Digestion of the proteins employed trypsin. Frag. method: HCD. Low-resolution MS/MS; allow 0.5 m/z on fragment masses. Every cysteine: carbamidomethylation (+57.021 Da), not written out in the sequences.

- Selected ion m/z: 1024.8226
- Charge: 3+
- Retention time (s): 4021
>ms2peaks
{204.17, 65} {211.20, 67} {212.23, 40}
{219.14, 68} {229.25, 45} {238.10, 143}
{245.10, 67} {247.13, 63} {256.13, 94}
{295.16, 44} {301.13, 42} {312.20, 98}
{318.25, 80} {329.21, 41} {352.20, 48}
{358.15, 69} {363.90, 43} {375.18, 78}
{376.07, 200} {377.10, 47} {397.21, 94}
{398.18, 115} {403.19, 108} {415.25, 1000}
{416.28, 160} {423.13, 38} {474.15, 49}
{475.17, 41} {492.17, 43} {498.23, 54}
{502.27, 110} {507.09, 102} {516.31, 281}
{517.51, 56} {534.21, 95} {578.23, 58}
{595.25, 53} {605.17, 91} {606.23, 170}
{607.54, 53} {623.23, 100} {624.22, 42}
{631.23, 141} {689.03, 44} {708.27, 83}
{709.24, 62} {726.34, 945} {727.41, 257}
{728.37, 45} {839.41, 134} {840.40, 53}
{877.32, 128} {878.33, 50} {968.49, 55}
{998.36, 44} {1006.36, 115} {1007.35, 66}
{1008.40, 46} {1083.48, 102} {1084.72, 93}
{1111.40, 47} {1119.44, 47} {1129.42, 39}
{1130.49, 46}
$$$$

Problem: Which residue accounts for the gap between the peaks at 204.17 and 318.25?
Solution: Gap: 114.08 | Match: asparagine (N) | Residue mass: 114.04

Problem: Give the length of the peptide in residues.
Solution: The peptide is 28 residues long.

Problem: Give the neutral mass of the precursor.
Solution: Neutral mass: 3071.446 Da; formula: (m/z − 1.00728) × 3.

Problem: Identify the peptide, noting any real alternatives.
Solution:
- YMGASLPDYMVPAAFVEM[Oxidation]DELPLTPNGK (85%)
- YMGASLPDYMVPSAFVEMDELPLTPNGK (5%)
Different peptides fit this precursor.

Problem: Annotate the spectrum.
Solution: 204.17: y2 | 295.16: b2 | 301.13: y3-NH3 | 312.20: b6²⁺ | 318.25: y3 | 352.20: b3 | 397.21: y4-H2O | 398.18: y4-NH3 | 415.25: y4 | 416.28: y4+i | 423.13: b4 | 492.17: b5-H2O | 498.23: y5-H2O | 516.31: y5 | 595.25: a6 | 605.17: b6-H2O | 623.23: b6 | 624.22: b6+i | 708.27: y7-H2O | 726.34: y7 | 727.41: y7+i | 839.41: y8 | 840.40: y8+i | 968.49: y9 | 998.36: b9 | 1083.48: y10 | 1111.40: b10-H2O | 1119.44: y20²⁺ | 1129.42: b10